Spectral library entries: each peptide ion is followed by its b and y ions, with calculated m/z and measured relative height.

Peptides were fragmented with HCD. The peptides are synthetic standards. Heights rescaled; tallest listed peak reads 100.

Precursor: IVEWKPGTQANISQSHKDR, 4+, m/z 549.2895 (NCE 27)
175.119	6	y1
213.160	21	b2
278.154	1	y4²⁺
290.146	2	y2
321.670	1	y5²⁺
342.202	1	b3
418.241	2	y3
429.215	2	y7²⁺
485.757	2	y8²⁺
513.594	4	y14³⁺
528.282	3	b4
542.778	3	y9²⁺
555.300	2	y4
556.292	13	y15³⁺
578.297	5	y10²⁺
618.319	16	y16³⁺
642.326	5	y11²⁺
642.332	5	y5
661.333	61	y17³⁺
692.850	3	y12²⁺
694.356	38	y18³⁺
721.361	2	y13²⁺
769.887	100	y14²⁺
770.390	65	y6
833.935	9	y15²⁺
857.422	7	y7
926.974	2	y16²⁺
970.506	2	y8

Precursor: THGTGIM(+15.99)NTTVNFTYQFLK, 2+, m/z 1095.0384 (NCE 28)
147.113	7	y1
239.114	100	b2
260.197	18	y2
296.135	32	b3
397.183	18	b4
407.265	45	y3
535.324	17	y4
567.289	51	b6
714.324	15	b7
799.435	16	y6
891.909	12	b16²⁺
929.415	13	b9
946.503	11	y7
975.985	47	y17²⁺
1044.515	41	y18²⁺
1060.546	54	y8
1129.531	15	b11
1243.574	12	b12
1260.662	30	y10
1475.753	12	y12

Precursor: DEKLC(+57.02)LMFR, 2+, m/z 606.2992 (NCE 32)
175.119	12	y1
245.077	6	b2
322.187	8	y2
373.172	5	b3
420.217	1	y6²⁺
453.228	14	y3
484.264	49	y7²⁺
486.256	18	b4
548.786	16	y8²⁺
566.312	22	y4
646.286	2	b5
726.343	100	y5
759.371	2	b6
839.427	99	y6
890.411	1	b7
967.522	17	y7

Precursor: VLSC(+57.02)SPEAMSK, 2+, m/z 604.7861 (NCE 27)
147.113	4	y1
213.160	32	b2
234.145	6	y2
300.192	6	b3
365.185	4	y3
436.222	5	y4
455.194	4	y8²⁺
498.710	10	y9²⁺
555.252	9	y10²⁺
662.318	25	y6
749.350	26	y7
909.380	17	y8
996.412	100	y9
1109.497	7	y10

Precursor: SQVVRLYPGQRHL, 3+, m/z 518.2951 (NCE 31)
132.102	56	y1
216.098	39	b2
285.672	8	b5²⁺
315.166	4	b3
342.214	5	b6²⁺
354.201	38	y6²⁺
423.745	3	b7²⁺
425.262	3	y3
435.733	4	y7²⁺
472.272	15	b8²⁺
553.320	4	y4
570.325	9	y9²⁺
570.336	9	b5
610.342	13	y5
619.859	29	y10²⁺
642.862	3	b11²⁺
669.394	100	y11²⁺
683.420	17	b6
707.395	55	y6
711.392	10	b12²⁺
733.423	5	y12²⁺
846.483	15	b7

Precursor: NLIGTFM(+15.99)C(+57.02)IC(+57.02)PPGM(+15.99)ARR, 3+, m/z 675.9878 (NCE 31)
175.119	6	y1
228.134	87	b2
341.218	43	b3
400.713	12	y7²⁺
480.729	4	y8²⁺
537.271	5	y9²⁺
617.286	14	y10²⁺
690.804	13	y11²⁺
764.338	14	y12²⁺
800.420	4	y7
814.862	12	y13²⁺
843.373	100	y14²⁺
899.915	62	y15²⁺

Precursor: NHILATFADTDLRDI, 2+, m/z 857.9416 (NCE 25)
252.109	100	b2
365.193	97	b3
478.277	43	b4
516.314	25	y4
549.314	17	b5
732.389	16	y6
732.391	16	y13²⁺
734.881	15	b13²⁺
792.394	21	b14²⁺
800.920	13	y14²⁺
918.453	17	y8
1065.521	23	y9
1166.569	42	y10
1237.606	63	y11
1350.690	82	y12
1463.774	32	y13

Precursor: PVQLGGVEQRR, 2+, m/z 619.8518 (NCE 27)
175.119	72	y1
197.128	32	b2
325.187	100	b3
401.220	5	y7²⁺
438.271	24	b4
457.762	16	y8²⁺
459.279	75	y3
495.293	6	b5
521.791	69	y9²⁺
571.325	32	y10²⁺
651.382	11	b7
744.411	12	y6
780.425	34	b8
801.433	41	y7
914.517	22	y8
1042.575	17	y9
1064.585	35	b10

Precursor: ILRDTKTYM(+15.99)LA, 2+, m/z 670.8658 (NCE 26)
203.139	7	y2
227.175	16	b2
350.174	30	y3
383.277	13	b3
498.303	13	b4
513.238	10	y4
569.800	71	b9²⁺
599.351	12	b5
626.342	100	b10²⁺
727.446	30	b6
828.494	14	b7
991.557	32	b8

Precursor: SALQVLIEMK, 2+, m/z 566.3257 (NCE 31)
147.113	11	y1
159.076	29	b2
272.160	23	b3
278.153	29	y2
317.186	1	y5²⁺
400.219	13	b4
407.196	25	y3
430.749	3	y7²⁺
487.291	6	y8²⁺
499.287	8	b5
520.280	30	y4
612.372	4	b6
633.364	59	y5
732.432	100	y6
854.498	1	b8
860.491	60	y7
973.575	27	y8
985.539	2	b9
1044.612	1	y9

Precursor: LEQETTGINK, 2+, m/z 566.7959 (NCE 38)
147.113	33	y1
243.134	57	b2
261.156	100	y2
371.193	7	b3
374.240	15	y3
431.261	63	y4
532.309	54	y5
633.357	68	y6
762.399	49	y7
872.436	17	b8
890.458	41	y8
1019.500	16	y9

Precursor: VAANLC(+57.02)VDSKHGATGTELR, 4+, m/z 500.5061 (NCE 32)
171.113	44	b2
175.119	9	y1
288.203	31	y2
356.193	9	b4
417.246	6	y3
469.277	5	b5
471.244	34	y9²⁺
494.577	4	b15³⁺
510.916	5	y14³⁺
518.293	8	y4
535.291	5	y10²⁺
548.611	8	y15³⁺
575.315	16	y5
578.807	26	y11²⁺
586.625	16	y16³⁺
610.304	23	y17³⁺
629.308	4	b6
633.983	20	y18³⁺
636.321	45	y12²⁺
676.362	22	y6
685.855	63	y13²⁺
747.400	12	y7
765.870	100	y14²⁺
804.421	45	y8
822.412	52	y15²⁺
879.434	19	y16²⁺
941.480	31	y9
1271.634	4	y12

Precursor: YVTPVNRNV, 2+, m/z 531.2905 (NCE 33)
118.086	1	y1
232.129	1	y2
263.139	41	b2
301.174	1	y5²⁺
349.701	34	y6²⁺
364.187	9	b3
388.230	2	y3
400.225	13	y7²⁺
472.751	1	b8²⁺
502.273	16	y4
601.342	17	y5
698.394	100	y6
799.442	67	y7
898.510	6	y8
944.495	1	b8

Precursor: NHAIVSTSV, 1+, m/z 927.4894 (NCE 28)
252.109	52	b2
323.146	98	b3
436.230	100	b4
535.299	78	b5
622.331	19	b6
676.388	5	y7
723.378	6	b7
810.410	8	b8
813.446	5	y8